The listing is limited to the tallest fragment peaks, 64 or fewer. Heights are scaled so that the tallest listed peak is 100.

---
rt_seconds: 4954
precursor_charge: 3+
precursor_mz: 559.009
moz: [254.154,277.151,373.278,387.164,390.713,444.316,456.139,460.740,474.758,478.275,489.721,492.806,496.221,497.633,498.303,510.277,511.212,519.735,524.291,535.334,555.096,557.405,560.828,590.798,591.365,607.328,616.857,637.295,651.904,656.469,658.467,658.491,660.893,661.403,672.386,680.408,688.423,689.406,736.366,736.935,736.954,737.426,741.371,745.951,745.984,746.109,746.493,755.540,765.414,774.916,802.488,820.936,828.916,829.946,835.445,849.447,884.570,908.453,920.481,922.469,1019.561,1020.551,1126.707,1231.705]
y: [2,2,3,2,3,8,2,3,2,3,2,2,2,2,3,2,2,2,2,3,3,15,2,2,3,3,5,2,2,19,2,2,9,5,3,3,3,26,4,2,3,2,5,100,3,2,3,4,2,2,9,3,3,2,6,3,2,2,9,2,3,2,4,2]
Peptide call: ALLGH[Carbamidomethyl]LEEVVLALLK
P(correct): 0.90
Mods: carbamidomethylation on H5
Elemental formula: C78H135N19O21
Residues the ladder does not order: L6-E7, L13-K15
Peak labels: {"373.28": "y3", "444.32": "y4", "460.74": "b8^2", "478.28": "int(LLGH[Carbamidomethyl])", "497.63": "y13^3", "498.30": "y9-H2O^2", "510.28": "b9^2", "557.41": "y5", "651.90": "y11-H2O^2", "656.47": "y6", "660.89": "y11^2", "680.41": "y12-H2O^2", "689.41": "y12^2", "736.95": "y13-H2O^2", "737.43": "y13-NH3^2", "745.95": "y13^2", "755.54": "y7", "802.49": "y14^2", "884.57": "y8", "920.48": "b8", "1019.56": "b9", "1126.71": "y10", "1231.71": "b11"}

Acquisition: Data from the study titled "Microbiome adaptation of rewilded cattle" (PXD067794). Organism of origin: Bos taurus. Sample details: material: feces; setting: rewilded free-ranging herd, forest and coastal foraging; extract: microbial cell protein, in-gel tryptic digest. Proteolysis: trypsin. Which instrument? timsTOF Pro.